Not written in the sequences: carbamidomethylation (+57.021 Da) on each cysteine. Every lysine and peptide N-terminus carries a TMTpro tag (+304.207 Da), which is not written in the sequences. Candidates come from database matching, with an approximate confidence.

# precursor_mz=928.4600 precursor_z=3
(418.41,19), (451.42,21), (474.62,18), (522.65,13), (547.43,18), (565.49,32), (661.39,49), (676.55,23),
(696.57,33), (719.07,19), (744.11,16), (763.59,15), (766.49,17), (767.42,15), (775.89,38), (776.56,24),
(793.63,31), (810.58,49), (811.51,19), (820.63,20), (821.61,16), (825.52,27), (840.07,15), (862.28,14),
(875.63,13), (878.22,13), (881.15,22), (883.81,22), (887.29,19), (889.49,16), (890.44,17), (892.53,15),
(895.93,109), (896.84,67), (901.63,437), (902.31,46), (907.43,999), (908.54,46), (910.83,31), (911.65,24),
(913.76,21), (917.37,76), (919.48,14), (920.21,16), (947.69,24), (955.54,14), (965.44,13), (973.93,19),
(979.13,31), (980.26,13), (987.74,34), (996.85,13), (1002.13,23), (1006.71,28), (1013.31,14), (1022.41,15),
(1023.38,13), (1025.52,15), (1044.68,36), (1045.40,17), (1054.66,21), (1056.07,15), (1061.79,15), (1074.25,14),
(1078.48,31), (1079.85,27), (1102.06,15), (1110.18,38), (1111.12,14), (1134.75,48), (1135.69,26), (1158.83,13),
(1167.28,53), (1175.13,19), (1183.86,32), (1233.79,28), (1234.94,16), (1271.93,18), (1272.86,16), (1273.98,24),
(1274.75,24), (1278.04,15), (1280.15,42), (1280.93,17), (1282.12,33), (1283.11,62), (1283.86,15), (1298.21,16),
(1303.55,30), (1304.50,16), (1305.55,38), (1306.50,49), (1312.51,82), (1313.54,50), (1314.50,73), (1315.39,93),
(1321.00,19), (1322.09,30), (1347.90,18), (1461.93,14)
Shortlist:
1. LEESGWQVNNNM[+15.9949]NHNMNK 99%
Mods: oxidation on M12 | Formula: C104[13C]14H185N31[15N]4O38S2 | Mass error: +6.1 ppm | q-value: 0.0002 | Protein: Disks large-associated protein 5 (DLGAP5, Q15398) | Protein positions: 530-547 | Order not fixed by the main ion series: S4-G5, N9-N13
Peaks accounted for:
y1+	451.42
y2+	565.49
b3+	676.55
y3+	696.57
y10++	775.89
y4-NH3+	793.63
y4+	810.58
y4+ 13C	811.51
b5+	820.63
y11++	825.52
y5+	947.69
b14++	987.74
b6+	1006.71
y15++	1054.66
b7+	1134.75
b7+ 13C	1135.69
b17++	1167.28
y17++	1183.86
b8+	1233.79
b8+ 13C	1234.94

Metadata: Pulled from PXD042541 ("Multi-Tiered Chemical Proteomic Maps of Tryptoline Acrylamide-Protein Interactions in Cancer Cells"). The sample under study is from Homo sapiens. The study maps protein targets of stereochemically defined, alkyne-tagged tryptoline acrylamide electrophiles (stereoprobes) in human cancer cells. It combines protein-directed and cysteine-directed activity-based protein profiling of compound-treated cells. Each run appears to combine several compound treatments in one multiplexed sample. Sample conditions: strain: Ramos; material: cells. Protein digestion was performed with trypsin. The peptide ions were fragmented by CID. The fragment scans are low resolution (about ±0.5 m/z).